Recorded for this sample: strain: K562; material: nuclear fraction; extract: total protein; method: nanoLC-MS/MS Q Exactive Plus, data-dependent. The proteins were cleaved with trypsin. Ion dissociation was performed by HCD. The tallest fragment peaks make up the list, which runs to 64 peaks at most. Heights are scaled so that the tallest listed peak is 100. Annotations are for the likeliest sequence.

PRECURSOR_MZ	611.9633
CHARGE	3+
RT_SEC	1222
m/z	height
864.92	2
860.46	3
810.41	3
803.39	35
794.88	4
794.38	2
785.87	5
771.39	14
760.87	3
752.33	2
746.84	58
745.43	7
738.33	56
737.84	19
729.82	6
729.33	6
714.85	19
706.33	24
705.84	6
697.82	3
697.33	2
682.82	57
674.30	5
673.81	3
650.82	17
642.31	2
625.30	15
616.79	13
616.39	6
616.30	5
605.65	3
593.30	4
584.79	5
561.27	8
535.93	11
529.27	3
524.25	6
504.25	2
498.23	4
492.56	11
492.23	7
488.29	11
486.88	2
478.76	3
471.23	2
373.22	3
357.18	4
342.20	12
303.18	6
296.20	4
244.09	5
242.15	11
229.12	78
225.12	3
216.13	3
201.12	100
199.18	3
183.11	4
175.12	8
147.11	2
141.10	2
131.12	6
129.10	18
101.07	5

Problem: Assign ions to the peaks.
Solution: immonium Q at 101.07, y(1)+ at 175.12, a(2)+ at 201.12, b(2)+ at 229.12, IQ internal at 242.15, QD internal at 244.09, y(2)+ at 303.18, b(3)+ at 342.20, IQD internal at 357.18, y(6)++ at 373.22, y(4)+ at 488.29, y(12)+++ at 498.23, y(8)++ at 504.25, y(9)-CH4SO++ at 529.27, y(13)+++ at 535.93, y(9)++ at 561.27, y(10)-CH4SO++ at 593.30, y(10)-H2O++ at 616.30, y(5)+ at 616.39, y(10)-NH3++ at 616.79, y(10)++ at 625.30, y(11)-CH4SO++ at 650.82, y(11)-NH3++ at 674.30, y(11)++ at 682.82, y(12)-CH4SO++ at 714.85, y(12)-H2O++ at 737.84, y(12)-NH3++ at 738.33, y(6)+ at 745.43, y(12)++ at 746.84, y(13)-CH4SO++ at 771.39, y(13)-H2O++ at 794.38, y(13)-NH3++ at 794.88, y(13)++ at 803.39, y(7)+ at 860.46

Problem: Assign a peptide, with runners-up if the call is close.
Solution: {"DLIQDQNM[+15.9949]DEKGKQR": "high"}